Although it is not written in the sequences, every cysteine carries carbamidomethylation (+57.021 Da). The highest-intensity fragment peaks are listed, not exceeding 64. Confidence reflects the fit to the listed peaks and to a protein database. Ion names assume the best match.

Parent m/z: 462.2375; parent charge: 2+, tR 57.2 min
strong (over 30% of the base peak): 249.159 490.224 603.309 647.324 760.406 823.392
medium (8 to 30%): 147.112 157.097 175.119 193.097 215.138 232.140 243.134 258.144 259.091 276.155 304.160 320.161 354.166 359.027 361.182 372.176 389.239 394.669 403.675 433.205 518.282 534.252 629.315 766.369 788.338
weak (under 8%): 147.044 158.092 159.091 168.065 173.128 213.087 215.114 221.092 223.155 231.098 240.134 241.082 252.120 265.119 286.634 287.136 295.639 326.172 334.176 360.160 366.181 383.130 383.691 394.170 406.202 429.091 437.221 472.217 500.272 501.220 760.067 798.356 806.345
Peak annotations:
y1 +R	175.119
y2 +G	232.140
y3 +E	361.182
y4 +E	490.224
y5 +L	603.309
y6 +Y	766.369
y6(2+)	383.691
y7 +G	823.392
b2 +VG	157.097
b3 +Y	320.161
y1-NH3	158.092
y2-NH3	215.114
y4-H2O	472.217
internal-GYL	334.176
internal-LEE-H2O	354.166
internal-LEE	372.176
Ranking:
  VGYLEEGR isolated at M+1, fairly high, 90%
Mods: none
Chemical formula: C40H63N11O14
Theoretical neutral mass: 921.4556 Da
Explained intensity: 36%
Backbone bonds with an ion: 7 of 7
Likely co-fragmented peptide: HLDHSESLETYTEER/4 at m/z 462.21, with y2 304.160, y3 433.205, y4 534.252, y6 798.356, b7 806.345

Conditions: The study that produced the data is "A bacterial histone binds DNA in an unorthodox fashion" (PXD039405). Recorded for this sample: organism: Bdellovibrio bacteriovorus; material: cells; extract: whole cell extract; method: Q Exactive, HCD, 120 min gradient. The enzyme used for digestion was trypsin. MS/MS fragmentation: HCD.